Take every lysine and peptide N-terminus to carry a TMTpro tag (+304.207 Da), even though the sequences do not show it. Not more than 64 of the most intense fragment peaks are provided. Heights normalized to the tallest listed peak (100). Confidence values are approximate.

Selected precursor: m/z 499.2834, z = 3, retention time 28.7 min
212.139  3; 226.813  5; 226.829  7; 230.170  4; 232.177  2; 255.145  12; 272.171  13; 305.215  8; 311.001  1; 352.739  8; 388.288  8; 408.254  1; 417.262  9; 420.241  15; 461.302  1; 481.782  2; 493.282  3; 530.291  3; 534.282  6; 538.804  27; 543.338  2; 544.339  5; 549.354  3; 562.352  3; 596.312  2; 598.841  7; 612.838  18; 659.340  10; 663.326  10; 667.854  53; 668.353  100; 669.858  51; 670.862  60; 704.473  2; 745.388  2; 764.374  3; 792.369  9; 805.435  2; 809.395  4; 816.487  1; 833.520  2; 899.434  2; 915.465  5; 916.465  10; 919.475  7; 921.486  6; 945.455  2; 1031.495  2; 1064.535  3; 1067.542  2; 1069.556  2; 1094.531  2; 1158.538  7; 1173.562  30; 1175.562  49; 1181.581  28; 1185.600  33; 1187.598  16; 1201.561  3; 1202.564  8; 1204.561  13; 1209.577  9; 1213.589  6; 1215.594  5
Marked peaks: {"272.171": "y2 +PR", "704.473": "y3 +K", "352.739": "y3^2", "833.520": "y4 +E", "417.262": "y4^2", "481.782": "y5^2 +E", "538.804": "y6^2 +N", "420.241": "b1 +D", "534.282": "b2 +N", "663.326": "b3 +E", "792.369": "b4 +E", "612.838": "b5^2 +K", "255.145": "y2-NH3", "816.487": "y4-NH3", "408.254": "y4-H2O^2", "530.291": "y6-NH3^2", "764.374": "a4", "493.282": "precursor-H2O^3", "305.215": "intact tag"}
Leading candidate: DNEEKPR - firm
Modifications: only the fixed ones | Calculated monoisotopic mass: 1494.8288 Da | Matched intensity: 21% | Cleavages seen: 5 of 6 | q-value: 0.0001 | From protein: Carboxyl-terminal protease (ctpA, Q6MRC0) | Position in protein: 171-177 | Precursor neutral mass: 1494.828 Da

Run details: Sample origin: Bdellovibrio bacteriovorus HD100. Sample conditions: strain: HD100 and K-12 MG1655; material: cell pellet; genotype: wild type; medium: Ca/HEPES buffer. The proteins underwent trypsin digestion. MS/MS acquired on Orbitrap Fusion Lumos.